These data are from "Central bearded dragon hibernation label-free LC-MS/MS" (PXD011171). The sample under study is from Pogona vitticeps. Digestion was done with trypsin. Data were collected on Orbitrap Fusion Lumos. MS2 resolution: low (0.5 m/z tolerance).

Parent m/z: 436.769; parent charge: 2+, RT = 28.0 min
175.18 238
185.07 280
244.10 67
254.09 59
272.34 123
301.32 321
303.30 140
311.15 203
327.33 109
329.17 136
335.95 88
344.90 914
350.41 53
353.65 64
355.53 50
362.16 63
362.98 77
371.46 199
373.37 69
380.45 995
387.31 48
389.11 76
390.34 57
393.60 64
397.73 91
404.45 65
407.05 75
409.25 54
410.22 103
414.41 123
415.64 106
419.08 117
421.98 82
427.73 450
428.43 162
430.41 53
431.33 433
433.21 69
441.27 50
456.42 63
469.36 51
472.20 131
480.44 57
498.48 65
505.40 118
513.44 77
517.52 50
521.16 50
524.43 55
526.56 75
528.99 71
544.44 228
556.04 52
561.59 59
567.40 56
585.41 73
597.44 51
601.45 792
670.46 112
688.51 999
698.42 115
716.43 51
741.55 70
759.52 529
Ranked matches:
1) [+42.0106]-AASGIKKR (99%)
PTMs: acetylation on the N-terminus; Formula: C37H69N13O11; Calculated monoisotopic mass: 871.5240 Da; Matched intensity: 70%; Species: Pogona vitticeps; Observed mass: 871.523 Da; Stretches of unproven order: none
Assigned peaks:
175.18 → y1
185.07 → b2
244.10 → a3
254.09 → b3-H2O
301.32 → y5(2+)
303.30 → y2
311.15 → b4-H2O
329.17 → b4
335.95 → y6-H2O(2+)
344.90 → y6(2+)
371.46 → y7-H2O(2+)
380.45 → y7(2+)
427.73 → prec-H2O(2+)
431.33 → y3
544.44 → y4
601.45 → y5
670.46 → y6-H2O or a7
688.51 → y6
698.42 → b7
741.55 → y7-H2O
759.52 → y7